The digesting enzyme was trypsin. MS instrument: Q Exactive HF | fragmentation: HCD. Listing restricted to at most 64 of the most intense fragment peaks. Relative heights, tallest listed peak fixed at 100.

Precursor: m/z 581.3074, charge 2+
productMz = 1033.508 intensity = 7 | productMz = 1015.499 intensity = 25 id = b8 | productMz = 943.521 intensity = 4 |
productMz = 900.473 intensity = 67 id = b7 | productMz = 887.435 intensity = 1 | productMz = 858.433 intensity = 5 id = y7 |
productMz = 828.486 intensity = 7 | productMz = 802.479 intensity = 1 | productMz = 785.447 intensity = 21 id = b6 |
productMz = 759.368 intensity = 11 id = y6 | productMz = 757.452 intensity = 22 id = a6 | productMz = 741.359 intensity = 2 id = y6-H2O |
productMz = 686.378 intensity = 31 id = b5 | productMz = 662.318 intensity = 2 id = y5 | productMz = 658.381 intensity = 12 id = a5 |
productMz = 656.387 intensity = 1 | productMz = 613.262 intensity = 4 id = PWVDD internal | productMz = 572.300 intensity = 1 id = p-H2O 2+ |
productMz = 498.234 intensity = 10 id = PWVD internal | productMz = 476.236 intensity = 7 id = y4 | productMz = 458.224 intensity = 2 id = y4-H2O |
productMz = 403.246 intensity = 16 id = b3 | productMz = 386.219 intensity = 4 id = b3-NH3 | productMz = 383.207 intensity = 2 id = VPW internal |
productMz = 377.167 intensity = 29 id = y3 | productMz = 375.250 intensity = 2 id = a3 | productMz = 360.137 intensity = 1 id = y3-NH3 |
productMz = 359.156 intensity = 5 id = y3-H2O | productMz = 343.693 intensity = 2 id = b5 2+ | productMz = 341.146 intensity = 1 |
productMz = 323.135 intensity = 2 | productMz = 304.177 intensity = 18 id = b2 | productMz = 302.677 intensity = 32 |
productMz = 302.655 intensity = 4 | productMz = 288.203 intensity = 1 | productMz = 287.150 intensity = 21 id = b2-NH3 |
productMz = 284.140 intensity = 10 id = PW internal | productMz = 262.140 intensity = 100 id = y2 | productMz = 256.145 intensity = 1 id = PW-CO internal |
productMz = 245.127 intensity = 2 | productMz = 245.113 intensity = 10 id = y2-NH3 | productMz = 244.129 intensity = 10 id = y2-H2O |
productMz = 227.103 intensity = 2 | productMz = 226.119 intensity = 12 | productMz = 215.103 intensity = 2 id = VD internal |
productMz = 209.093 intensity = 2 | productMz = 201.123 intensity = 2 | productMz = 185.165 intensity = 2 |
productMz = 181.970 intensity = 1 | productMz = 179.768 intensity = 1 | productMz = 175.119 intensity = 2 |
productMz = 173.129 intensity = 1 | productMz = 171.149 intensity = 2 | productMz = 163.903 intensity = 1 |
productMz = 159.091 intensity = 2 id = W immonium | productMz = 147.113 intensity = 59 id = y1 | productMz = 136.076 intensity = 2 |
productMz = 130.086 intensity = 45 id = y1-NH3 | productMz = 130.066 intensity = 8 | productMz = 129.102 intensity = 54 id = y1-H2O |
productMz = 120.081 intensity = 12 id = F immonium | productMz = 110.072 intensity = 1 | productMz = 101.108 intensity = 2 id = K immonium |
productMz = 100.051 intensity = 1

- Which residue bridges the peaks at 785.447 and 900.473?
  Spacing 115.026 -> aspartate (D), residue mass 115.027.

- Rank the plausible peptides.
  {"FRVPWVDDK": 0.99}

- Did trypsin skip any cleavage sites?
  The number of missed sites is 1: after R2.

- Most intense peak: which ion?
  The ion at m/z 262.140 is y2, corresponding to the last 2 residues (DK), charge 1+.